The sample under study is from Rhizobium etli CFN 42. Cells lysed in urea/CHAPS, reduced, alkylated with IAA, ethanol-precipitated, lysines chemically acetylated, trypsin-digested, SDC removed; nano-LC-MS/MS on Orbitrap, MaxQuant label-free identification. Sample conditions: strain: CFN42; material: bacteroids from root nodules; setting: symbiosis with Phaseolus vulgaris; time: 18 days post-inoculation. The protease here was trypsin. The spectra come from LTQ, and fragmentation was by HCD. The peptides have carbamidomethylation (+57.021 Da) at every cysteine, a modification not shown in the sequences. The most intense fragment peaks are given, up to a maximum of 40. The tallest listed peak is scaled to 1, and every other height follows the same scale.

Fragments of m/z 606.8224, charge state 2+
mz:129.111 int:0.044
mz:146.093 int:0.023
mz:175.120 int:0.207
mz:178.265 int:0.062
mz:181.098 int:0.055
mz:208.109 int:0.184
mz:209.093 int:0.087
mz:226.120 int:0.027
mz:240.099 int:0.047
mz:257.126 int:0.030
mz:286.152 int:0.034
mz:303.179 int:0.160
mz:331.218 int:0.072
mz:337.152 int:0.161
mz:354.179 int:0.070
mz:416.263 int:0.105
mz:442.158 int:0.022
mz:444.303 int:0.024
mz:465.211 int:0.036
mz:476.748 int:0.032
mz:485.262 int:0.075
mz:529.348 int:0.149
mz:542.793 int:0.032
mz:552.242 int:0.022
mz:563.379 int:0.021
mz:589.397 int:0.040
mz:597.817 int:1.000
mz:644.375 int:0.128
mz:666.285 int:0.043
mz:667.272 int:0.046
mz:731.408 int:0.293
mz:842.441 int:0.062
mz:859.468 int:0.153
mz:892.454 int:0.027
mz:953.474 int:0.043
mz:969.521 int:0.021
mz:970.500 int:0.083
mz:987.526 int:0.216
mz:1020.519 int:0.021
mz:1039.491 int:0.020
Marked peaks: 175.120 is y1 +R, 303.179 is y2 +Q, 416.263 is y3 +I, 529.348 is y4 +L, 644.375 is y5 +D, 731.408 is y6 +S, 859.468 is y7 +Q, 987.526 is y8 +Q, 542.793 is y9^2 +P, 226.120 is b2 +QP, 354.179 is b3 +Q, 286.152 is y2-NH3, 842.441 is y7-NH3, 969.521 is y8-H2O, 970.500 is y8-NH3, 485.262 is y8-H2O^2, 208.109 is b2-H2O, 209.093 is b2-NH3, 337.152 is b3-NH3, 465.211 is b4-NH3, 552.242 is b5-NH3, 666.285 is b6-H2O, 667.272 is b6-NH3, 892.454 is b8-H2O, 1020.519 is b9-H2O, 597.817 is p-H2O^2, 257.126 is int(QQ)
First choice: QPQQSDLIQR, probability 99%
PTMs: none | Chemical formula: C50H85N17O18 | Precursor error: +3.6 ppm | Share of listed intensity explained: 87% | Cleavages seen: 9 of 9 | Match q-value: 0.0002 | Neutral mass: 1211.630 Da